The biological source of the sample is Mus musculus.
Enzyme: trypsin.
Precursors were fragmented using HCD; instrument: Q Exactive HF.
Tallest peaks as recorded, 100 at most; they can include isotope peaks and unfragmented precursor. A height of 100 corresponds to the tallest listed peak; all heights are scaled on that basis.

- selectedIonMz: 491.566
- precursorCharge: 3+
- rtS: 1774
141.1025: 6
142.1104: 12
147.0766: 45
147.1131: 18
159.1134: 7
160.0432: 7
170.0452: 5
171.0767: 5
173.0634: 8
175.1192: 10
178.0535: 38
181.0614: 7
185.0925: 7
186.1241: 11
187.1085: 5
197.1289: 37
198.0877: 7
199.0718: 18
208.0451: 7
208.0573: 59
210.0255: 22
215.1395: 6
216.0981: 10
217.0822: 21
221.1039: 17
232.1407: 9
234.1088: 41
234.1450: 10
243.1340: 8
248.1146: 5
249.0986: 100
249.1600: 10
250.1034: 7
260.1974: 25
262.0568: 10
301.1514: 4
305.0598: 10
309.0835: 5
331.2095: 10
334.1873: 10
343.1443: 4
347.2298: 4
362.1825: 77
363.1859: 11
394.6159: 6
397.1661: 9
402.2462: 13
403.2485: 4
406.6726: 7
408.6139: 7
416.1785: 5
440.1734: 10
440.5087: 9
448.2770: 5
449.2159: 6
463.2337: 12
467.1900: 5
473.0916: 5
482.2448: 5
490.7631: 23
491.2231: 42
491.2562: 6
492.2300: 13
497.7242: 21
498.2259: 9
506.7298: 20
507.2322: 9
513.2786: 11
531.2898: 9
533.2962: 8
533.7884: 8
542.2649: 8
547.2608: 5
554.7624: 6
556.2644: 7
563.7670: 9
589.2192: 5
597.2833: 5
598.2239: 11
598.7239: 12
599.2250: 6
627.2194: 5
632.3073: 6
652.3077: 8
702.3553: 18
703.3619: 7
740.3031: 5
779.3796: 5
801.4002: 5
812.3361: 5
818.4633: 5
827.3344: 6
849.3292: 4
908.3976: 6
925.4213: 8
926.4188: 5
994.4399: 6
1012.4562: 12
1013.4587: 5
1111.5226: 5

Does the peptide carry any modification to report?
Yes. Modification entry: carbamidomethylation on C7.

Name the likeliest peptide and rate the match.
1. GKDDVHC[Carbamidomethyl]LSVQSQ (confident)

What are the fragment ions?
147.08  y1
186.12  b2
216.10  y2-18
217.08  y2-17
234.11  y2
301.15  b3
397.17  internal VHC[Carbamidomethyl]
406.67  b7^2
416.18  b4
467.19  internal DDVH
497.72  b9-18^2
498.23  b9-18^2 13C
506.73  b9^2
507.23  b9^2 13C
547.26  b10-18^2
556.26  b10^2
652.31  b6
812.34  b7
908.40  b8-17
925.42  b8
926.42  b8 13C
994.44  b9-18
1012.46  b9
1013.46  b9 13C
1111.52  b10

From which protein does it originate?
Insulin-like growth factor-binding protein 3 (Igfbp3, P47878), residues 280 to 292.